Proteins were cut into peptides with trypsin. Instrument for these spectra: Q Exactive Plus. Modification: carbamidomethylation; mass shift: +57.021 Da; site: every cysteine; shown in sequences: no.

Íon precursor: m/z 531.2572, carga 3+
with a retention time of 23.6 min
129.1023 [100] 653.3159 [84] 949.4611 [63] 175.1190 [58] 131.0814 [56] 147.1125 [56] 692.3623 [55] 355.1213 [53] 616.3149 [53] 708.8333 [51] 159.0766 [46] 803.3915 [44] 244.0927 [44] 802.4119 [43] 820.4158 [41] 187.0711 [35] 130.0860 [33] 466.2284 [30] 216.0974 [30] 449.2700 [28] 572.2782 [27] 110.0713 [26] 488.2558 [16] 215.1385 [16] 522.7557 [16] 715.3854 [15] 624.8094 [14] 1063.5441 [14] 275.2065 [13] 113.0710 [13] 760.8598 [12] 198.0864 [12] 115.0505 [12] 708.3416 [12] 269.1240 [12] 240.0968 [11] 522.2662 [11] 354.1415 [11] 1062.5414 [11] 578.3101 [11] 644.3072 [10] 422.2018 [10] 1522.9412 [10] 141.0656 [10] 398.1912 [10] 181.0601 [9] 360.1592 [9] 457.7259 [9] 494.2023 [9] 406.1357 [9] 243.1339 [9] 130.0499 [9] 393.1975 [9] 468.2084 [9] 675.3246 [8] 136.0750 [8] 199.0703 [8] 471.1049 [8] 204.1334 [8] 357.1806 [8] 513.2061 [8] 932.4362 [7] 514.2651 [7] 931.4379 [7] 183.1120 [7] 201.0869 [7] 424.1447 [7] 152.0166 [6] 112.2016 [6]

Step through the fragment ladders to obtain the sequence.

A precursor at m/z 531.2572 with charge 3+ means a neutral mass of 1590.750 Da.

Starting from water plus a proton (19.018), the y series reads from the C-terminus:
y1 147.1125: +128.0947 = K
y2 275.2065: +128.0940 = K
y4 449.2700: +174.0635 = a gap consistent with S + S
y5 578.3101: +129.0401 = E
y6 692.3623: +114.0522 = N
y7 820.4158: +128.0535 = Q
y8 949.4611: +129.0453 = E
y9 1062.5414: +113.0803 = L/I
What is left from the last y ion to MH+: 529.22 = an open gap

Result: [gap 529.22]LEQNE[gap 174.0635]KK, incomplete where a mass is shown. I and L are not distinguished.

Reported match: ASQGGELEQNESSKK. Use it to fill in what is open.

The gap of 529.22 is ASQGGE, calculated 529.213.
The gap of 174.0635 is SS, calculated 174.064.
Calculated mass 1590.749 Da; observed 1590.750 Da.

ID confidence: 99%
Interpreted peaks: 115.0505: internal GG; 129.1023: y1-H2O; 130.0860: y1-NH3; 131.0814: a2; 141.0656: b2-H2O; 147.1125: y1; 159.0766: b2; 187.0711: internal GE; 198.0864: internal SQ-H2O; 215.1385: internal EL-CO; 216.0974: internal SQ; 243.1339: internal EL; 244.0927: internal NE; 269.1240: b3-H2O; 275.2065: y2; 449.2700: y4; 466.2284: y8-H2O++; 578.3101: y5; 624.8094: y11++; 644.3072: y12-H2O++; 653.3159: y12++; 675.3246: y6-NH3; 692.3623: y6; 708.3416: y13-H2O++; 708.8333: y13-NH3++; 760.8598: y14++; 802.4119: y7-H2O; 803.3915: y7-NH3; 820.4158: y7; 931.4379: y8-H2O; 932.4362: y8-NH3; 949.4611: y8; 1062.5414: y9; 1063.5441: y9 isotope